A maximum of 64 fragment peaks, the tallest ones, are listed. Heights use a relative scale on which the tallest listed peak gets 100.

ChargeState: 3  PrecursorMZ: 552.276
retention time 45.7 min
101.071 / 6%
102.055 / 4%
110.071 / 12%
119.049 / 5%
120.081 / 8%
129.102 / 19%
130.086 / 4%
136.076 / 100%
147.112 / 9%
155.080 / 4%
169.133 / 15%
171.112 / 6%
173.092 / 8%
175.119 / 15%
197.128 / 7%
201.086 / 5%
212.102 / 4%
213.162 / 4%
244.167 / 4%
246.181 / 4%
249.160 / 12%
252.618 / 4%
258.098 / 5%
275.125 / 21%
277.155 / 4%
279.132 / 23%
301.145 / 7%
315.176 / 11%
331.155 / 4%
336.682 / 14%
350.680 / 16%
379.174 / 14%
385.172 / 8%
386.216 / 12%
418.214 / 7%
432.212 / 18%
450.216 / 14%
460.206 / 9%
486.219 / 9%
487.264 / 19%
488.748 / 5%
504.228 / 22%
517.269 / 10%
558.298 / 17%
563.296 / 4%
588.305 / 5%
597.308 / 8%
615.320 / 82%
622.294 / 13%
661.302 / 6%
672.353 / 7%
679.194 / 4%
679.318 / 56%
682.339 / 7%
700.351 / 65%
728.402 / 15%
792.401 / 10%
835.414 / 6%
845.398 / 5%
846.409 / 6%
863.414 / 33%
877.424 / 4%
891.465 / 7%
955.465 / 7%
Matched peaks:
175.119: y1 +R
379.174: y3 +GM(ox)
450.216: y4 +A
622.294: y6 +AT
679.318: y7 +G
792.401: y8 +L
955.465: y9 +Y
418.214: y12+++ +TPV
275.125: b2 +HH
504.228: b4 +QT
252.618: b4++
301.145: b5++ +P
700.351: b6 +V
350.680: b6++
863.414: b7 +Y
432.212: b7++
488.748: b8++ +L
517.269: b9++ +G
315.176: y3-CH4SO
386.216: y4-CH4SO
487.264: y5-CH4SO
558.298: y6-CH4SO
615.320: y7-CH4SO
661.302: y7-H2O
331.155: y7-H2O++
728.402: y8-CH4SO
891.465: y9-CH4SO
385.172: b3-H2O
486.219: b4-H2O
682.339: b6-H2O
845.398: b7-H2O
672.353: a6
835.414: a7
155.080: AT-H2O internal
169.133: PV-CO internal
171.112: LG internal
173.092: AT internal
197.128: PV internal
249.160: YL-CO internal
277.155: YL internal
101.071: imm(Q)
110.071: imm(H)
136.076: imm(Y)
Potential peptides: {"HHQTPVYLGATAGM(ox)R": "99%"}
Elemental formula: C71H111N23O21S; Theoretical neutral mass: 1653.8046 Da; Share of listed intensity explained: 83%; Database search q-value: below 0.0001; Organism: Mus musculus

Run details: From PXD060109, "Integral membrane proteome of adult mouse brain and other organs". Sample organism: Mus musculus. Enzyme: trypsin.